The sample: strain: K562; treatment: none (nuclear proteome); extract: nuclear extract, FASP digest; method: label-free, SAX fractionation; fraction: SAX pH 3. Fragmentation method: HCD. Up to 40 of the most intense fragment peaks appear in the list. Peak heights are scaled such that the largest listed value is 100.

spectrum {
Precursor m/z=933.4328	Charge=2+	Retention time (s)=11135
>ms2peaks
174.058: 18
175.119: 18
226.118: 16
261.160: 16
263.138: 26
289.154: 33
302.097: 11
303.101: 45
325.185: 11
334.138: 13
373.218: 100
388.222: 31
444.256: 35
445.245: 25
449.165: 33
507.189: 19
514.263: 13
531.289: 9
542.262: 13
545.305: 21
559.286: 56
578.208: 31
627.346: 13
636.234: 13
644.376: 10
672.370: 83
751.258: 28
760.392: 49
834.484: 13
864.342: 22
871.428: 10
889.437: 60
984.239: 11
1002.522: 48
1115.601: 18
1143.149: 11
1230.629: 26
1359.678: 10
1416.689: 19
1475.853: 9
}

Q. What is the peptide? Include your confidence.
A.
#1 (ac)-MEFGEDLLESQTAPTR (99%)

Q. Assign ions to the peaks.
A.
| m/z | ion |
|---|---|
| 373.218 | y(3) |
| 889.437 | y(8) |
| 760.392 | y(7) |
| 1002.522 | y(9) |
| 303.101 | b(2) |
| 444.256 | y(4) |
| 449.165 | internal FGED |
| 751.258 | b(6) |
| 1230.629 | y(11) |
| 864.342 | b(7) |
| 545.305 | y(5) |
| 507.189 | b(4) |
| 1416.689 | y(13) |
| 174.058 | b(1) |
| 1115.601 | y(10) |
| 175.119 | y(1) |
| 334.138 | internal EFG |
| 636.234 | b(5) |
| 302.097 | internal GED |
| 1359.678 | y(12) |
| 871.428 | y(8)-H2O |

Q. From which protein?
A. Zinc finger MYM-type protein 3 (ZMYM3, Q14202), residues 28 to 43.

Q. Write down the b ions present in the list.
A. b1, b2, b4, b5, b6 and b7.

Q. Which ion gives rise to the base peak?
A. The peak at m/z 373.218 is y(3): the last 3 residues (PTR), charge 1+.